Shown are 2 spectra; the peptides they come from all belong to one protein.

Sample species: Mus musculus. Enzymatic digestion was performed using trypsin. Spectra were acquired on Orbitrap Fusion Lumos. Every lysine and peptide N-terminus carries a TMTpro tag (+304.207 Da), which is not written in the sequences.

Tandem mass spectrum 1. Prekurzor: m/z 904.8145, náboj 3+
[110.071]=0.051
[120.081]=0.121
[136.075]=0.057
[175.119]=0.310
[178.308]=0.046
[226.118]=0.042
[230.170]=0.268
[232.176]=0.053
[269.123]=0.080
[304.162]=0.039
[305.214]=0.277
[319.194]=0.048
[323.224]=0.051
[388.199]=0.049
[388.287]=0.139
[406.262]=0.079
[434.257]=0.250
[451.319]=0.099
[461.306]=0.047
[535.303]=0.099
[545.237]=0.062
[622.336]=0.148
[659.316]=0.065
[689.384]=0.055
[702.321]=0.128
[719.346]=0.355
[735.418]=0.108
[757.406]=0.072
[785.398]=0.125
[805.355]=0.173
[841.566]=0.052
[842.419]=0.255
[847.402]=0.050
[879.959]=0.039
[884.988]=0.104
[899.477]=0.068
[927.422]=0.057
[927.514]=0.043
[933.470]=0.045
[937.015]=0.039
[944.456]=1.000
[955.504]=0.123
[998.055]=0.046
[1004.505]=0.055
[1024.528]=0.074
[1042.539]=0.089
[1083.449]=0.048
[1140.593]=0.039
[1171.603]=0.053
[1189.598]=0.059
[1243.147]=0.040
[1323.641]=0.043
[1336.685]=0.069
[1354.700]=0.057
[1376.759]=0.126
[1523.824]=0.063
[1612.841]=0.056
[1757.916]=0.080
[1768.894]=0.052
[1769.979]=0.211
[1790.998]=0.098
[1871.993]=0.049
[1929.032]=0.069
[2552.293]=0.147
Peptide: ETSYGLSFFKPQPGNFER
Match probability: 99%
Labelled peaks: 120.081 = imm. F, 136.075 = imm. Y, 175.119 = y1, 226.118 = y3++, 269.123 = internal PGN, 304.162 = y2, 305.214 = cleaved tag, 406.262 = a1, 434.257 = b1, 535.303 = b2, 545.237 = internal PGNFE, 622.336 = b3, 702.321 = y6-NH3, 719.346 = y6, 757.406 = a4, 785.398 = b4, 842.419 = b5, 847.402 = y7, 884.988 = b10++, 927.422 = y8-NH3, 927.514 = a6, 944.456 = y8, 955.504 = b6, 1024.528 = b7-H2O, 1042.539 = b7, 1171.603 = b8-H2O, 1189.598 = b8, 1376.759 = y9, 1523.824 = y10, 1757.916 = y12

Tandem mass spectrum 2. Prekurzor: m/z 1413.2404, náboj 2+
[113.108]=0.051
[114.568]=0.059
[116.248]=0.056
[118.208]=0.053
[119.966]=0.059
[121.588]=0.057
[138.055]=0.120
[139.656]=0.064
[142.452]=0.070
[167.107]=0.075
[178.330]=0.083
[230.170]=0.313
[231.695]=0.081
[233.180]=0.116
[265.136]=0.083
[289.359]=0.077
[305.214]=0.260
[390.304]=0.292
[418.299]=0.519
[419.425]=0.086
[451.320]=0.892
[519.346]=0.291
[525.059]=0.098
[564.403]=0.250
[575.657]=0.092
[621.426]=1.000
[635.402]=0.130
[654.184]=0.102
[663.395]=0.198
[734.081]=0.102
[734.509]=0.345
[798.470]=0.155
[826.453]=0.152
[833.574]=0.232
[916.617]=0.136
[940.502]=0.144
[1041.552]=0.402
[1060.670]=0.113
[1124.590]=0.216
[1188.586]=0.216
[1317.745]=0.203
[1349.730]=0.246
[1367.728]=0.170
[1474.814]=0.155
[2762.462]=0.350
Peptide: LTGSYNTM[Oxidation]VGNNEGSM[Oxidation]VLGLK
Match probability: 99%
Labelled peaks: 305.214 = cleaved tag, 390.304 = a1, 418.299 = b1, 451.320 = y1, 519.346 = b2, 564.403 = y2, 621.426 = y3, 635.402 = a4, 663.395 = b4, 734.509 = y4, 798.470 = a5, 826.453 = b5, 833.574 = y5, 916.617 = y6-CH4SO, 940.502 = b6, 1041.552 = b7, 1060.670 = y8-CH4SO, 1124.590 = b8-CH4SO, 1188.586 = b8, 1349.730 = y10-H2O, 1474.814 = y12-CH4SO

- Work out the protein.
  Sorting and assembly machinery component 50 homolog (Samm50, Q8BGH2).

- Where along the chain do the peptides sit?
  LTGSYNTMVGNNEGSMVLGLK (128-148), ETSYGLSFFKPQPGNFER (169-186).

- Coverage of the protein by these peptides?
  The sequence coverage is 39 of 469 residues, equal to 8%.